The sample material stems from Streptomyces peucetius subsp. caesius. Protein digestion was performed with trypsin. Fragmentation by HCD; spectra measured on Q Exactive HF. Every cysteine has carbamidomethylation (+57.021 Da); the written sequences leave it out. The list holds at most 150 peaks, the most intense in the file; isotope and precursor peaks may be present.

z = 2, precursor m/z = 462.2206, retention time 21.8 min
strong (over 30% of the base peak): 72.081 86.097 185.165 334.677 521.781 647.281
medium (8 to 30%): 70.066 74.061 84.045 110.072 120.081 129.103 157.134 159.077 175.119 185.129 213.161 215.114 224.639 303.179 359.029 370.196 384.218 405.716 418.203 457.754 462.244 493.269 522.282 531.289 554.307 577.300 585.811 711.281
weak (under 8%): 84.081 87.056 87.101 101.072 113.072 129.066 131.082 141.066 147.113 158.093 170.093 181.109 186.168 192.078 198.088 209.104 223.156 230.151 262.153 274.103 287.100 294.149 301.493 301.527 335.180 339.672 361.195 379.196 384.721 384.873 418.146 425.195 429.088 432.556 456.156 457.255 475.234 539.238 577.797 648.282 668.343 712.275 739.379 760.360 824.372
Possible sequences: {"VIGDNMM[+15.9949]K": 0.95, "VIGDNM[+15.9949]MK": 0.05}
Too few site-determining ions to place the modification firmly.
Molecular formula: C37H66N10O13S2; Monoisotopic mass: 922.4252 Da; Share of listed intensity explained: 43%; Species: Streptomyces peucetius; Residues whose order the peaks leave open: G3-D4
Peak identities under the best match: 72.081 [imm. V], 84.081 [imm. K-NH3], 86.097 [imm. L/I], 87.056 [imm. N], 87.101 [imm. L/I 13C], 129.103 [y1-H2O], 147.113 [y1], 185.165 [a2], 186.168 [a2 13C], 213.161 [b2], 230.151 [y2-CH4SO], 287.100 [internal GDN], 294.149 [y2], 425.195 [y3], 475.234 [y4-CH4SO], 539.238 [y4], 647.281 [y6-CH4SO], 648.282 [y6-CH4SO 13C], 711.281 [y6], 824.372 [y7]